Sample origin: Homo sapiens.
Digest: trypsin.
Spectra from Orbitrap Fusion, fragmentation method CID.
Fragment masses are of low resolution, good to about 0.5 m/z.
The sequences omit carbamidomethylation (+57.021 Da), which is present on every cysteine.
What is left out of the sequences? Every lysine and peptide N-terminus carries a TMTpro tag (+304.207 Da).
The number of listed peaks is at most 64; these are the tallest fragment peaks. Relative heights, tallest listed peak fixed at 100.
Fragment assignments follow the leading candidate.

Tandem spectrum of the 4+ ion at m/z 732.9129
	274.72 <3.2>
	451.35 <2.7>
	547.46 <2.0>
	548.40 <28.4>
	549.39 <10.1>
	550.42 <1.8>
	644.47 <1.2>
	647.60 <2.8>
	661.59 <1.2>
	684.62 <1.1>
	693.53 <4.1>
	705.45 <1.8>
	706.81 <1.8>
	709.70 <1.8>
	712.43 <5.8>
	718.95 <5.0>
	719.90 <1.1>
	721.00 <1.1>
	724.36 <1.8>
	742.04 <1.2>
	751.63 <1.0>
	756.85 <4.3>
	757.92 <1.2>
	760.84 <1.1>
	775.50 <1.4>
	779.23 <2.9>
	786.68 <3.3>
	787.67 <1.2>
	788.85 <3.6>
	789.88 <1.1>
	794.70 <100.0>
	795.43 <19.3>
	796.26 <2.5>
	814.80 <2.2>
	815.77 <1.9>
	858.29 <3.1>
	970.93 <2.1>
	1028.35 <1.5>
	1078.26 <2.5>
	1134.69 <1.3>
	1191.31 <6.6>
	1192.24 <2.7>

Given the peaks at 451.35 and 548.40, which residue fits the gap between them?
Delta = 97.05; match: proline (P) (residue mass 97.05).

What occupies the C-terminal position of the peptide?
Lysine [K].

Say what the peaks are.
451.35 y1, 548.40 y2, 274.72 y2^2, 693.53 b7^2, 786.68 b9^2, 1191.31 b17^2, 794.70 b17^3, 549.39 y2 M+1

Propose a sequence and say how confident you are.
ISM(ox)PGFKGEGPDVDVNLPK
ID confidence: 98%

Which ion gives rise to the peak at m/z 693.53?
The annotation at m/z 693.53 is b7^2, which stands for the first 7 residues (ISMPGFK), charge 2+.

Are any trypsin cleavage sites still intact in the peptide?
Cleavage was missed after K7, for a total of 1.

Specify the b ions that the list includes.
b7, b9 and b17.